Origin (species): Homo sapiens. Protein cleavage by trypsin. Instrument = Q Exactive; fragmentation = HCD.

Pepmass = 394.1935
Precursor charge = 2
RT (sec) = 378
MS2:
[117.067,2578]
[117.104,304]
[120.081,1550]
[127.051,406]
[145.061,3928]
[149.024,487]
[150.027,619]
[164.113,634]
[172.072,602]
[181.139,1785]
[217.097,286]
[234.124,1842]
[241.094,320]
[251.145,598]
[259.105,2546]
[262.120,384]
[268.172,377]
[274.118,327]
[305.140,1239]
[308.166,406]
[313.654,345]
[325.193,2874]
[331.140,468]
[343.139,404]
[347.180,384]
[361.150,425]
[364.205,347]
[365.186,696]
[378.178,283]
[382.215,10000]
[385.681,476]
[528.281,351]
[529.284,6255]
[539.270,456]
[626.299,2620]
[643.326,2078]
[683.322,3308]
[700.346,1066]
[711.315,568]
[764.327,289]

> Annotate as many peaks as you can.
y(1) at 181.139; y(2) at 268.172; y(3) at 325.193; y(4) at 382.215; y(5) at 529.284; y(6) at 643.326; y(7) at 700.346; b(2) at 145.061; b(3) at 259.105; y(1)-NH3 at 164.113; y(2)-NH3 at 251.145; y(3)-NH3 at 308.166; y(4)-H2O at 364.205; y(4)-NH3 at 365.186; y(6)-NH3 at 626.299; y(6)-NH3++ at 313.654; y(7)-NH3 at 683.322; b(2)-H2O at 127.051; b(3)-H2O at 241.094; a(2) at 117.067; p-NH3++ at 385.681; int GN at 172.072; int NF-CO at 234.124; int NF at 262.120; immonium F at 120.081

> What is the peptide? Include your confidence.
1. SGNFGGSR[Label:13C(6)] - high, 99%

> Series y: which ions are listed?
y1, y2, y3, y4, y5, y6 and y7.

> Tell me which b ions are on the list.
b2 and b3.

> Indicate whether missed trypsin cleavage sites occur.
None present.